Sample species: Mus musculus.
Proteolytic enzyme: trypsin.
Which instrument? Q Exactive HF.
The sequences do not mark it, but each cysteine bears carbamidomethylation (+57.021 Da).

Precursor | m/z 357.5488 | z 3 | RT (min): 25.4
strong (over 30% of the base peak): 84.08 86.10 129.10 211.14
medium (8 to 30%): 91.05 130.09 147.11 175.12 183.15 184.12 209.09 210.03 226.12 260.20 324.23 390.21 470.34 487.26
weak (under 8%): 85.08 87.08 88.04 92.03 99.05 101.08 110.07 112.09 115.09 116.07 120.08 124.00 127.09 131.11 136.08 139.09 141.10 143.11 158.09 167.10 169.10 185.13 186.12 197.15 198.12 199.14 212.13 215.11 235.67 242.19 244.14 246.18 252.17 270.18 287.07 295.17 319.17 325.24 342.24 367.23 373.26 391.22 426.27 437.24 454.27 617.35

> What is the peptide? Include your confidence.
{"IKLQTPASGR": 0.99}

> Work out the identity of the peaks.
175.12  y1
319.17  y3
390.21  y4
487.26  y5
244.14  y5++
242.19  b2
158.09  y1-NH3
215.11  y2-NH3
86.10  L/I immonium

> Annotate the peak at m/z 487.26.
The peak at m/z 487.26 is y5: the last 5 residues (PASGR), charge 1+.

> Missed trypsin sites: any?
1, located after K2.

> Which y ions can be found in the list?
y1, y3, y4 and y5.

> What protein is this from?
Peroxiredoxin-like 2A (Prxl2a, Q9CYH2), residues 208 to 217.